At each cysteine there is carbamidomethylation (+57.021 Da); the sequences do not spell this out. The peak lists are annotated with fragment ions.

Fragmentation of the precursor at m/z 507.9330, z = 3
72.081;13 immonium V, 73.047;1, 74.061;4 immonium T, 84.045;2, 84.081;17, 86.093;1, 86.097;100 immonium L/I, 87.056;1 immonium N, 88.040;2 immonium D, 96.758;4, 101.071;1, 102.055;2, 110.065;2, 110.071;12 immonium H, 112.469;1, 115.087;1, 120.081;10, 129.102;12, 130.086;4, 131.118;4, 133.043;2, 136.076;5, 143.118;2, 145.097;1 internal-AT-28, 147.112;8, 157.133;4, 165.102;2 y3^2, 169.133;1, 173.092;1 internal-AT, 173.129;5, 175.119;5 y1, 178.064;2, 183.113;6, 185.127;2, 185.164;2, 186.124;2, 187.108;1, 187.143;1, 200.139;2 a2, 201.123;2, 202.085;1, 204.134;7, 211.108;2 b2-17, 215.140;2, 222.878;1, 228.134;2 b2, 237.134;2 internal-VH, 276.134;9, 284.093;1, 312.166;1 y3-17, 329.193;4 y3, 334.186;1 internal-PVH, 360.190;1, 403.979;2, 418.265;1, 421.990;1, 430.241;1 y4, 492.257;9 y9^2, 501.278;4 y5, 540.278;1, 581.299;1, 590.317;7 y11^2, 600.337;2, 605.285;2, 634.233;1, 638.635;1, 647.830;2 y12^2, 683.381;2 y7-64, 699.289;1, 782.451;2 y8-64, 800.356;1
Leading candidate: LNDPVHVM(ox)VATPGR
Confidence: 0.99
Monoisotopic mass: 1520.7769 Da | Precursor error: +0.1 ppm

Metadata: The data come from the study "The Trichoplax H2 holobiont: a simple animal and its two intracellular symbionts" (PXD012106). organism=Trichoplax sp. H2. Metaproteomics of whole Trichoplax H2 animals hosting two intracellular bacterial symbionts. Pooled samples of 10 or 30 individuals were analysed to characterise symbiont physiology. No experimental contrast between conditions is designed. Experimental condition: material: whole animals. The digesting enzyme was trypsin. Peptides were fragmented with HCD and the spectra were recorded on Q Exactive.